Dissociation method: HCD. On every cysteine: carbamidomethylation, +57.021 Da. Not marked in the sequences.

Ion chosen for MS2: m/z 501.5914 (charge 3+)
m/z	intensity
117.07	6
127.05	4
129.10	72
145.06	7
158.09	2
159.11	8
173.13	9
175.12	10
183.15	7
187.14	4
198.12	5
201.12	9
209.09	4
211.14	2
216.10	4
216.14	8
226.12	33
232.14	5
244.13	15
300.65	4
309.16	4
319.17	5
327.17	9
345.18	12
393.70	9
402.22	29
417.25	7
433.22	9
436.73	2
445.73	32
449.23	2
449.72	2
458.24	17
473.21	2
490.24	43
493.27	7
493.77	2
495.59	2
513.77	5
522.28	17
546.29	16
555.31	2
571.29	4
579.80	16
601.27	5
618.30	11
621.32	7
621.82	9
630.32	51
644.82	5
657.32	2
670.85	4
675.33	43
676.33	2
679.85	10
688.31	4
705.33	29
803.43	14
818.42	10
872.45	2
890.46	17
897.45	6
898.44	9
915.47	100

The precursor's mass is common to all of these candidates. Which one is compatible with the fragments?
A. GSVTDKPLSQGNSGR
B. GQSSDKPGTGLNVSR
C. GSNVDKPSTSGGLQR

Answer: A

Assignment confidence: very strong, 99%
Fragment ions:
a2 117.07
b2-H2O 127.05
b2 145.06
y1-NH3 158.09
int. VT-CO 173.13
y1 175.12
int. PL-CO 183.15
int. VT 201.12
int. PL 211.14
int. SQ 216.10
a3 216.14
b3-H2O 226.12
y2 232.14
b3 244.13
y6-H2O^2 300.65
y3 319.17
b4-H2O 327.17
b4 345.18
y4 433.22
y9-H2O^2 449.23
y9-NH3^2 449.72
y9^2 458.24
y5-NH3 473.21
y5 490.24
parent-H2O^3 495.59
y10-NH3^2 513.77
y10^2 522.28
y11-NH3^2 571.29
y11^2 579.80
y6-NH3 601.27
y6 618.30
y12-H2O^2 621.32
y12-H2O^2 M+1 621.82
y12^2 630.32
y13-H2O^2 670.85
y13^2 679.85
y7-NH3 688.31
y7 705.33
y8 818.42
y9-H2O 897.45
y9-NH3 898.44
y9 915.47